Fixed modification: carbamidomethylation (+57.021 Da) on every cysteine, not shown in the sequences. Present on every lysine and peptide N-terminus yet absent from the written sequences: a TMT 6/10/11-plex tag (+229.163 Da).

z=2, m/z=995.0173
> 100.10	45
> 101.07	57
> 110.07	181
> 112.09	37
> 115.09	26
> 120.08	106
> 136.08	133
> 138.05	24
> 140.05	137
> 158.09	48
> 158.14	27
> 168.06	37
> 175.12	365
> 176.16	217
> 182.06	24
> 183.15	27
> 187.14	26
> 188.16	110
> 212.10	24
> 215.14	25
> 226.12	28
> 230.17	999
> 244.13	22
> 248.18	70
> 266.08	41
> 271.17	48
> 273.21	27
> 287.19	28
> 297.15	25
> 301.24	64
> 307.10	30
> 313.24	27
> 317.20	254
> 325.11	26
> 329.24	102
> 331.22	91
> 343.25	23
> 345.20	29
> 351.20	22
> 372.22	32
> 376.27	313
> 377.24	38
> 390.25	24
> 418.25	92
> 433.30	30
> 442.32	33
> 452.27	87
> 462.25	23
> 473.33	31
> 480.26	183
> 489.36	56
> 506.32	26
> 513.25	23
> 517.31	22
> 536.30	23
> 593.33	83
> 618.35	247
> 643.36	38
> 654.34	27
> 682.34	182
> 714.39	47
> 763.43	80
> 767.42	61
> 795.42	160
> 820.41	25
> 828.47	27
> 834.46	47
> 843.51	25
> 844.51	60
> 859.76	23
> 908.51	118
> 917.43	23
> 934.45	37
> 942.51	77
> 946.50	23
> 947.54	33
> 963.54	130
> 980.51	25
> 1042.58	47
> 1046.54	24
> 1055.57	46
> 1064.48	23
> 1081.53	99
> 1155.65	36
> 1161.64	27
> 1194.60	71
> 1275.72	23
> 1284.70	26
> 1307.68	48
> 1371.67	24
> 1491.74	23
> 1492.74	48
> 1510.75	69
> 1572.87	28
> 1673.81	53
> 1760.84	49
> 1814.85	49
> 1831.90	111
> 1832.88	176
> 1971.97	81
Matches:
- SYW(+15.99)LIFNSDTQTIR - 90%
Modifications: oxidation on W3 | Chemical formula: C88[13C]4H138N21[15N]O27 | Theoretical neutral mass: 1988.0206 Da | Mass error: -0.3 ppm | Intensity explained: 49% | Backbone bonds with an ion: 10 of 13 | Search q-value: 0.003 | Protein match: Dystroglycan 1 (NEMVEDRAFT_v1g244701, A7SEJ5) | Protein positions: 1037-1050 | Species: Nematostella vectensis | Observed mass: 1988.020 Da | Order taken from the database: S8-D9, Q11-I13
Annotation: 101.07 [Imm-Q], 112.09 [Imm-R-NH3], 120.08 [Imm-F], 136.08 [Imm-Y], 158.09 [y1-NH3], 175.12 [y1], 230.17 [cleaved tag], 271.17 [y2-NH3], 317.20 [b1], 372.22 [y3-NH3], 452.27 [a2], 462.25 [b2-H2O], 480.26 [b2], 517.31 [y4], 618.35 [y5], 654.34 [a3], 682.34 [b3], 767.42 [a4], 795.42 [b4], 820.41 [y7], 908.51 [b5], 917.43 [y8-NH3], 934.45 [y8], 1055.57 [b6], 1081.53 [y9], 1194.60 [y10], 1307.68 [y11], 1371.67 [b9], 1491.74 [y12-H2O], 1492.74 [y12-NH3]

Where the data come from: The sample analysed here came from Nematostella vectensis. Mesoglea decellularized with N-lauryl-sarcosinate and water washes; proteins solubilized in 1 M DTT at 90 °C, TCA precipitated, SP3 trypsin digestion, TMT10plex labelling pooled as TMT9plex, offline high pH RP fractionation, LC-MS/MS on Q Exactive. Experimental condition: material: decellularized mesoglea (extracellular matrix). Peptides were generated by digestion with trypsin. Acquisition was done on Q Exactive.